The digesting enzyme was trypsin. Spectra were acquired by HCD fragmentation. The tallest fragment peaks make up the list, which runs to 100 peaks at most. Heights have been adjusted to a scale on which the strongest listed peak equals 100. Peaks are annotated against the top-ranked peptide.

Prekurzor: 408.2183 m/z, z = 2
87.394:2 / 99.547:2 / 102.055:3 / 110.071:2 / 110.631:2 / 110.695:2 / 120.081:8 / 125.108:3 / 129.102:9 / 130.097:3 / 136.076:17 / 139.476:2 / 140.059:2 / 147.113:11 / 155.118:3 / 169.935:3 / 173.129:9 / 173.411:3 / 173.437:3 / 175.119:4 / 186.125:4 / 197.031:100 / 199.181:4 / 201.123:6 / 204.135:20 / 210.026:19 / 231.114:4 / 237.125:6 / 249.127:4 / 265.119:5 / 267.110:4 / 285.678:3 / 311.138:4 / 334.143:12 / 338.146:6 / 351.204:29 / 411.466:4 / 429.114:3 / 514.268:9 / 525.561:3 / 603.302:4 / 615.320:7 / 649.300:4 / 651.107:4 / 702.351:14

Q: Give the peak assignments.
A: y1 at 147.113, y2 at 204.135, y3 at 351.204, y4 at 514.268, y5 at 615.320, y6 at 702.351, b2 at 201.123, y1-H2O at 129.102, y2-H2O at 186.125, y4-NH3²⁺ at 249.127, a2 at 173.129, immonium F at 120.081, immonium Y at 136.076

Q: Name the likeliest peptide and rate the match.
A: LSTYFGK
Reliability: 0.99

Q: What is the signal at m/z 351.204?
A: The ion observed at m/z 351.204 is y3. It represents the last 3 residues (FGK), charge 1+.

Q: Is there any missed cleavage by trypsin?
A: No missed cleavages.